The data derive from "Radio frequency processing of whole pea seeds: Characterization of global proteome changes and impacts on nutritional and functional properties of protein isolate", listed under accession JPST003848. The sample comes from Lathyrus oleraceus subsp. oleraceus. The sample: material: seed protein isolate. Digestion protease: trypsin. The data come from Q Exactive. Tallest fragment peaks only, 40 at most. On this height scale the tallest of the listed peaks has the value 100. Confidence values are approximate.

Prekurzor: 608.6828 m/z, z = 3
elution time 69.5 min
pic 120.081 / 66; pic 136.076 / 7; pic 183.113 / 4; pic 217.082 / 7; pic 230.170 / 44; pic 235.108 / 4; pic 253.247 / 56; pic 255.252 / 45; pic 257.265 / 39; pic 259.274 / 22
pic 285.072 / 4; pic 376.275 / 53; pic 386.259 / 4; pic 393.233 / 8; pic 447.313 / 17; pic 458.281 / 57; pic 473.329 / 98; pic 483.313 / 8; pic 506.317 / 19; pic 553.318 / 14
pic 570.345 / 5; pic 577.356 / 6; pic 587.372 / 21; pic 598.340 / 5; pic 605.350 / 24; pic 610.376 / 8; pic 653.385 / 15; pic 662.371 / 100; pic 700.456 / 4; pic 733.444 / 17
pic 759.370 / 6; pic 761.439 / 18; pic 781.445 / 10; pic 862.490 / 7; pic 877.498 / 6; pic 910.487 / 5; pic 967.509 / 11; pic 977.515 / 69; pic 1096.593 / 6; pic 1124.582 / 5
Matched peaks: Imm-F (120.081), internal TD (217.082), intact tag (230.170), y1 (376.275), b1 (458.281), y2 (473.329), y3-NH3 (570.345), a2 (577.356), y3 (587.372), b2 (605.350), b3 (662.371), y4 (700.456), a4 (733.444), b4 (761.439), b5 (862.490), b6 (977.515), a7 (1096.593), b7 (1124.582)
Leading candidate: (tmt)-K(succ)FGVTDFINPK(tmt)
Confidence: 0.90
Mass error: +1.7 ppm | Matched intensity: 66% | Cleavages seen: 10 of 10 | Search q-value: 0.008 | Residues the ladder does not order: none